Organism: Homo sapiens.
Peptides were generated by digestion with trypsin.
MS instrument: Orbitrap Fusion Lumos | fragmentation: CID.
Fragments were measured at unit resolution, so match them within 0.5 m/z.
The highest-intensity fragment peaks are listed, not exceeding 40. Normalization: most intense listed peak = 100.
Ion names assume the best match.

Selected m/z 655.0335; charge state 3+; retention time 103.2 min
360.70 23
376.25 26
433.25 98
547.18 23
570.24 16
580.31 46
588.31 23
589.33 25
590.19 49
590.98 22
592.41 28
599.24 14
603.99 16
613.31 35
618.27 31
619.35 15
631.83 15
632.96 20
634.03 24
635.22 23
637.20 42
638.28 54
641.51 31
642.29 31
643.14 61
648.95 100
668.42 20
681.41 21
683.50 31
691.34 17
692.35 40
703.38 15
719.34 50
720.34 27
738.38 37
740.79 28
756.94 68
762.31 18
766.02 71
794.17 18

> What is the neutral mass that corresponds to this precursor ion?
Mass (neutral) 1962.079 Da, computed as (m/z − 1.00728) × 3.

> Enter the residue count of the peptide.
17 amino acid residues.

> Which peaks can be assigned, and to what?
376.25 y1 +K[TMT6plex]; 433.25 y2 +G; 580.31 y3 +F; 681.41 y4 +T; 738.38 y5 +G; 570.24 b5; 613.31 b12++; 642.29 b13++ +G; 692.35 b14++ +T; 766.02 b15++ +F; 632.96 b13-H2O++; 683.50 b6 or b14-H2O++

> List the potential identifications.
IGHYVLGDTLGVGTFGK[TMT6plex]
Confidence in the match: 99%
Other possibilities: none found

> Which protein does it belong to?
5'-AMP-activated protein kinase catalytic subunit alpha-2 (PRKAA2, P54646), residues 13 to 29.

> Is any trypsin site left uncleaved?
None were missed.